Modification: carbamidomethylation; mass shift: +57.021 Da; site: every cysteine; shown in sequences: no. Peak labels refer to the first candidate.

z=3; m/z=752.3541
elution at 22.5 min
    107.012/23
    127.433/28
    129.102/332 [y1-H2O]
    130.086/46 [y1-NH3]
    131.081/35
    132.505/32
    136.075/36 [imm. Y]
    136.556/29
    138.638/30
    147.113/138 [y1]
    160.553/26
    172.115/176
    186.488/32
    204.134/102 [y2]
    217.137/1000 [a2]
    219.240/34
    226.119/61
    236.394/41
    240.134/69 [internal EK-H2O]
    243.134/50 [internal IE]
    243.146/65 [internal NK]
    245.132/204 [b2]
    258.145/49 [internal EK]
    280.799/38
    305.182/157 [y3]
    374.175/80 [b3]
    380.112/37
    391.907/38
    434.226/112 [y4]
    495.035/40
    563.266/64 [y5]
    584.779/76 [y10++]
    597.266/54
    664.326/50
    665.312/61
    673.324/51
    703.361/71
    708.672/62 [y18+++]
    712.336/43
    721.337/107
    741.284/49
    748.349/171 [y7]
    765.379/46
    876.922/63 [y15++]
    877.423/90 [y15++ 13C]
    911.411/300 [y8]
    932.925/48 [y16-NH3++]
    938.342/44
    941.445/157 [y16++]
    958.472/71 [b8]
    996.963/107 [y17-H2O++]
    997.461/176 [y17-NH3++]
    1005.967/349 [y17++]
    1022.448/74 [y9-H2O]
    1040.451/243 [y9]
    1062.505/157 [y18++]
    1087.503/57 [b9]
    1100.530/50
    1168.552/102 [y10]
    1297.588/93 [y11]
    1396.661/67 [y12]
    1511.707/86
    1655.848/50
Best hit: MIEENKNVEKEYGQEETGK
Confidence: 0.99
Molecular formula: C94H151N25O37S | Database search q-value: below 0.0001 | Order taken from the database: N5-N7, G13-Q14

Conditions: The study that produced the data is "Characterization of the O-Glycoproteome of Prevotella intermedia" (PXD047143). Derived from Prevotella intermedia ATCC 25611 = DSM 20706. Experimental condition: strain: ATCC 25611. Digestion: trypsin. Measurements were performed with Orbitrap Fusion Lumos as the instrument.